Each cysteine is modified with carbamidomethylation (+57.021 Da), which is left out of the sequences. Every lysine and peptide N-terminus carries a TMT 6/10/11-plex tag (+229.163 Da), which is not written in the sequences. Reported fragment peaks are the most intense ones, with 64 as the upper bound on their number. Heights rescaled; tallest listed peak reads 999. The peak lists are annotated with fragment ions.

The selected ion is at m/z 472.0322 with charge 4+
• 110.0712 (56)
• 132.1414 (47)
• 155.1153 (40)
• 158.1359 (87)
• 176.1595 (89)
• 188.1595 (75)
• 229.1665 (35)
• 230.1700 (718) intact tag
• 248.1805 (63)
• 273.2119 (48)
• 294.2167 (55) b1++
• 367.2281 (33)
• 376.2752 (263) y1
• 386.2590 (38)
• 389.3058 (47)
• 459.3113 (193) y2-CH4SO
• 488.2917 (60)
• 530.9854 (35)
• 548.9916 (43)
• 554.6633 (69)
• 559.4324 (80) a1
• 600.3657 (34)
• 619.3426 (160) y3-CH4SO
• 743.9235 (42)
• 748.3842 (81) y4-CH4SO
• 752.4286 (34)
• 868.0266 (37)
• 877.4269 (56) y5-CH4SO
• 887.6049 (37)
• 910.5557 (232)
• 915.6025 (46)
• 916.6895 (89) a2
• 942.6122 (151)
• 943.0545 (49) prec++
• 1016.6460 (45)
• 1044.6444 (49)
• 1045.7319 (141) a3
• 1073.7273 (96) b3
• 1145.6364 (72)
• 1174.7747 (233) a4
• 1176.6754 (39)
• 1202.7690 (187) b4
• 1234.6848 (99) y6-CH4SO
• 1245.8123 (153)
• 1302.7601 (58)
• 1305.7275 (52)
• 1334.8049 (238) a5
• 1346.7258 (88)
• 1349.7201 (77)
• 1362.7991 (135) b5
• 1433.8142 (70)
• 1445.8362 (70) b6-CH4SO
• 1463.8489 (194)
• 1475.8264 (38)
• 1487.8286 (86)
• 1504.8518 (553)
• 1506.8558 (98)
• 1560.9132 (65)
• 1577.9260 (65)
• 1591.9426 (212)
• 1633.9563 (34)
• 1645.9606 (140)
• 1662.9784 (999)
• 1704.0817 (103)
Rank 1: KKEECM(+15.99)K
Certainty: fairly confident
Precursor error: +0.7 ppm
Protein match: Structural maintenance of chromosomes protein 3 (SMC3, Q9UQE7)
Protein's organism: Homo sapiens
Neutral mass: 1884.100 Da
Residues the ladder does not order: K2-E3

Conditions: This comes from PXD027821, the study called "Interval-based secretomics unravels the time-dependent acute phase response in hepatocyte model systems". The analysed material came from Homo sapiens. Secretomes dried, processed by SP3, digested with trypsin/LysC, TMT-labelled, pooled, high-pH reversed-phase fractionated into 8 fractions; nanoLC C18 50 cm, DDA on Q Exactive Plus or Orbitrap Fusion Lumos. Experimental condition: material: secretome (cell culture supernatant). Cleavage enzyme: trypsin.